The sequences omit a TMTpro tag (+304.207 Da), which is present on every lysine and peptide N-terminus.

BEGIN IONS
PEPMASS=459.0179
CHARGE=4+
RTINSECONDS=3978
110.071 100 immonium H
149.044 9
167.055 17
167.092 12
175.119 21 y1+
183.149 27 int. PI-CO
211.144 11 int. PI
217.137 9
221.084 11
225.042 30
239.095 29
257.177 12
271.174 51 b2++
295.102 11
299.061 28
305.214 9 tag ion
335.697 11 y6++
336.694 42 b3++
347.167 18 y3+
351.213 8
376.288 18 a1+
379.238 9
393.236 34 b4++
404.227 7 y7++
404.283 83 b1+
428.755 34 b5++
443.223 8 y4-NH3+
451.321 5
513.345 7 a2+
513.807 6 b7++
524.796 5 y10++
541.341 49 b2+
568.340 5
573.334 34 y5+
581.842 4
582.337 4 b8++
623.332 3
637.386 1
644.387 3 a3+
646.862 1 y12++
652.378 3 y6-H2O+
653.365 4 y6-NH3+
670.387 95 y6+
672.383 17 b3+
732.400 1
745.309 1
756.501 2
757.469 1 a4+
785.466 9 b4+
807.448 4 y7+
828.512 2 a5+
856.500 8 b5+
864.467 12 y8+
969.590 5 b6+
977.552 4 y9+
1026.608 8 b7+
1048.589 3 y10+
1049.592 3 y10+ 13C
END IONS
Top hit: VHMLALGHPILGDR [very strong]
Elemental formula: C76[13C]7H138N22[15N]2O20S
Monoisotopic mass: 1832.0415 Da
Mass error: +0.5 ppm
Neutral mass: 1832.042 Da
Order not fixed by the main ion series: G12-D13

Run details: Enzyme used for proteolysis: trypsin. The mass spectrometer used for acquisition was Orbitrap Fusion Lumos.